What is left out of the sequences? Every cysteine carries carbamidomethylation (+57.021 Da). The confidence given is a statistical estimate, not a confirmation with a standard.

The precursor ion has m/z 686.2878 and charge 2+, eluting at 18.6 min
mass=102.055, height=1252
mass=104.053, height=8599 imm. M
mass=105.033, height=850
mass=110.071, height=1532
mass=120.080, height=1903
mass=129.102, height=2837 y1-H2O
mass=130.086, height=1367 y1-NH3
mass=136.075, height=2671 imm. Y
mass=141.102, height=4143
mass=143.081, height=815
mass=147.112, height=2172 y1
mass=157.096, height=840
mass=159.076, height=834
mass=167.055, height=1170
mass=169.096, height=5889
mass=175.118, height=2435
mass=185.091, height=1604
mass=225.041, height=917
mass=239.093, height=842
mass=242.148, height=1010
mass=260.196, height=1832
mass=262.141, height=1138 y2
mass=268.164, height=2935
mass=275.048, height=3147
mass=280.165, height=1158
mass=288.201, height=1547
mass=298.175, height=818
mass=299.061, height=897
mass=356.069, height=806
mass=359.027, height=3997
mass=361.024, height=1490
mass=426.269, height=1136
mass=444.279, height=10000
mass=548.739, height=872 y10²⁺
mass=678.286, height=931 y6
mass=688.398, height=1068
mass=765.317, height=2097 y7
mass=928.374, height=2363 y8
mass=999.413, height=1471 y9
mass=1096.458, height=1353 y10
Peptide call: GSMPAYSGNNMDK
Confidence in the match: 0.99
Modified residues: none; Molecular formula: C55H86N16O21S2; Bond coverage: 7 of 12; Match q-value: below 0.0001; Protein: Plasma membrane ascorbate-dependent reductase CYBRD1 (CYBRD1, Q53TN4); Position in protein: 247-259; Residues whose order the peaks leave open: G1-M3, G8-M11

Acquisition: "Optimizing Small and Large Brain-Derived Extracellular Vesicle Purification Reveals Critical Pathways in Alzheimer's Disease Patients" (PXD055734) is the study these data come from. The sample was prepared from Homo sapiens. Conditions of this sample: material: brain-derived extracellular vesicles (prefrontal cortex, post-mortem); clinical group: Alzheimer's disease; extract: enriched-large extracellular vesicles; brain dissociation enzyme: collagenase. Proteolysis: trypsin. Spectra were acquired by HCD fragmentation; the instrument was Q Exactive.